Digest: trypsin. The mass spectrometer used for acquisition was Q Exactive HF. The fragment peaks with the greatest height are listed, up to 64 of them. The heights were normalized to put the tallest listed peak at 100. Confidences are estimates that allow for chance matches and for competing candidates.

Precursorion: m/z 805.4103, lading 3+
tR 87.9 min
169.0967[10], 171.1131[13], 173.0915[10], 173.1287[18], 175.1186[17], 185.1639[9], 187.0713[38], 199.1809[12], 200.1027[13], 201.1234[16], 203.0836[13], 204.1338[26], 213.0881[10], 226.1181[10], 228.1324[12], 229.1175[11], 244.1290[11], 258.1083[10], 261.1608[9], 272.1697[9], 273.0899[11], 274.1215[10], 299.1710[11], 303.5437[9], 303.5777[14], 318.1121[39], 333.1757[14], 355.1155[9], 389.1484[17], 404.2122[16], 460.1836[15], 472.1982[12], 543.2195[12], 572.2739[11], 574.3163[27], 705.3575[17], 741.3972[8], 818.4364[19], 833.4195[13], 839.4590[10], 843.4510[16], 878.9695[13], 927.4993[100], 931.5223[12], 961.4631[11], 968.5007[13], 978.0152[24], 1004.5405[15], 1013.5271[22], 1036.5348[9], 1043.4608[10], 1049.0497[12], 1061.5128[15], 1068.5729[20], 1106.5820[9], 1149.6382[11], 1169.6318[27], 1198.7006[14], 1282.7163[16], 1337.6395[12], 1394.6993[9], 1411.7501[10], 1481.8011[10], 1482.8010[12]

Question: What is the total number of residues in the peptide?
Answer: 24 residues.

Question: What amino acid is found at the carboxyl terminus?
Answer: K, lysine.

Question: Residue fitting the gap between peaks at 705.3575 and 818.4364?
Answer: Between the peaks lies a gap of 113.0789, matching leucine or isoleucine (L/I), for which the residue mass is 113.0841.

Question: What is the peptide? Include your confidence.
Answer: GEMAATPAGFAQLTHLLMGLAEGK (0.99)

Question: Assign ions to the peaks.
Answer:
- 169.0967: int(PA)
- 171.1131: int(GL)
- 173.0915: int(AT)
- 187.0713: b2
- 200.1027: int(AQ)
- 203.0836: int(MA)
- 204.1338: y2
- 226.1181: int(PAG)
- 244.1290: int(AAT)
- 258.1083: int(AEG)
- 274.1215: int(MAA)
- 318.1121: b3
- 333.1757: y3
- 389.1484: b4
- 404.2122: y4
- 460.1836: b5
- 543.2195: b6-H2O
- 574.3163: y6
- 705.3575: y7
- 741.3972: y14^2+
- 818.4364: y8
- 843.4510: y16^2+
- 878.9695: y17^2+
- 927.4993: y18^2+
- 931.5223: y9
- 978.0152: y19^2+
- 1004.5405: y20-H2O^2+
- 1013.5271: y20^2+
- 1049.0497: y21^2+
- 1068.5729: y10
- 1169.6318: y11
- 1282.7163: y12
- 1481.8011: y14
- 1482.8010: y14 M+1